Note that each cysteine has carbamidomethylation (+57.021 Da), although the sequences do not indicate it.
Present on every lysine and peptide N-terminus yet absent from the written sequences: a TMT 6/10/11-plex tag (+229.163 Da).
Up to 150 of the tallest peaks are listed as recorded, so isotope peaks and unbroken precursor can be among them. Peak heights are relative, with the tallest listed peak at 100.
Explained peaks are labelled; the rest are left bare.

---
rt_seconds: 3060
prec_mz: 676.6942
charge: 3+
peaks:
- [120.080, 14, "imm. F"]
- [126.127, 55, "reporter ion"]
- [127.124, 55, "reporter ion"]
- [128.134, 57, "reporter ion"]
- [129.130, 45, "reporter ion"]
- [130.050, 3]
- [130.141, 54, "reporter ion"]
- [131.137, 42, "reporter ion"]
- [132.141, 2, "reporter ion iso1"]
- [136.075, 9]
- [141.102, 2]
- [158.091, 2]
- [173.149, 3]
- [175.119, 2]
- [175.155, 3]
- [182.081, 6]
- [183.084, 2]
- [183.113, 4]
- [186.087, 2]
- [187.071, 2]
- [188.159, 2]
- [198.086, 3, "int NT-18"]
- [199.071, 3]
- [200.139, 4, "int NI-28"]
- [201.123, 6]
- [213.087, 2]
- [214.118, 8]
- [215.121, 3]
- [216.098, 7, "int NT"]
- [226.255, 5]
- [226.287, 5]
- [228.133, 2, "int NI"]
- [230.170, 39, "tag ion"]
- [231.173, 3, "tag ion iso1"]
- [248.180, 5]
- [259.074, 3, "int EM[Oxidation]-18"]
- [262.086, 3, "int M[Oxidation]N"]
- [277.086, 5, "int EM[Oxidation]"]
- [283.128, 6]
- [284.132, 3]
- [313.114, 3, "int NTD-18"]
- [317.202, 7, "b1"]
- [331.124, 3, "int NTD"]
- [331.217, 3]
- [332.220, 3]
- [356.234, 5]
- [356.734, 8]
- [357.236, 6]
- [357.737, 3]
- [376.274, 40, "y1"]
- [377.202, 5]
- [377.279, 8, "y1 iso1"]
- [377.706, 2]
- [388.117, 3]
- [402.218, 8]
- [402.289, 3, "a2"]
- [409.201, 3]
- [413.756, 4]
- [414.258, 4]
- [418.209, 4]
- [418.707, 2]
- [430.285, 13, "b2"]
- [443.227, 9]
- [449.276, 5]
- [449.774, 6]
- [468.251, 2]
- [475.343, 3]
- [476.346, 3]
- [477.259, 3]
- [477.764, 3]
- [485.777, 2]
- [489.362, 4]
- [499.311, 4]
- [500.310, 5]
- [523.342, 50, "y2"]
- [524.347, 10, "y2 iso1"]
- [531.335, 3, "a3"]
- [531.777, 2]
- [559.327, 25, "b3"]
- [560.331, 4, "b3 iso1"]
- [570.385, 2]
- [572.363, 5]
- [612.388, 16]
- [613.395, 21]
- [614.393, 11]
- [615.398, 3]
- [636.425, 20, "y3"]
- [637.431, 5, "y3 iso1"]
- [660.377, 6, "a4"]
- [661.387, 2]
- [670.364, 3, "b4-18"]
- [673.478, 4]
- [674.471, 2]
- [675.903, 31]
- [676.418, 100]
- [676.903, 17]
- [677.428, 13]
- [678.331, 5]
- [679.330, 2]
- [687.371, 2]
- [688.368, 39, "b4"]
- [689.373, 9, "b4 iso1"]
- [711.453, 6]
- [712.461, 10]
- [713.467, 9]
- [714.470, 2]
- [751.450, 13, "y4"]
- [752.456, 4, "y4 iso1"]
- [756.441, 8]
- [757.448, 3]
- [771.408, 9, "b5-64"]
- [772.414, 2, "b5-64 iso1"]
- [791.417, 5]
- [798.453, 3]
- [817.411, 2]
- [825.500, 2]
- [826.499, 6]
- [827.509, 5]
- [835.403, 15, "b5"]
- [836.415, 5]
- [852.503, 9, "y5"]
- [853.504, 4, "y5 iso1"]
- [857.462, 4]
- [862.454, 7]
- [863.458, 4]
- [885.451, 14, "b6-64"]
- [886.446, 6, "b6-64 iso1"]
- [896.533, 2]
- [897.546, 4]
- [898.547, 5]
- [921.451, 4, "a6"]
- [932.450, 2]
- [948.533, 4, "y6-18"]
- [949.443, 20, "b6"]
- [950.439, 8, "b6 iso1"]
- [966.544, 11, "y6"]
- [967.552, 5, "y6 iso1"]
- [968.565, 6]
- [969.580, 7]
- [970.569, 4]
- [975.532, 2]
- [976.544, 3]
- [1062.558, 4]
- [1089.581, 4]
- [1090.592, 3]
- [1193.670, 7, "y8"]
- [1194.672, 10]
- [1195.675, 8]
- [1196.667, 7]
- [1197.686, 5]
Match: SLEEM[Oxidation]NINTDIFK (99%)
Mass error: -2.1 ppm
Cleavages seen: 12 of 12
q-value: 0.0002
From protein: Isoform 4 of Inhibitor of nuclear factor kappa-B kinase-interacting protein (IKBIP, Q70UQ0-4)
Location: 162-174
Species: Homo sapiens

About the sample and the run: Species sampled: Homo sapiens. Recorded for this sample: strain: SaOS-2; material: osteosarcoma cells; tmt mix: MST4 overexpression and empty vector control, three replicates each. Enzymatic digestion was performed using trypsin. Setup: Orbitrap Fusion, HCD.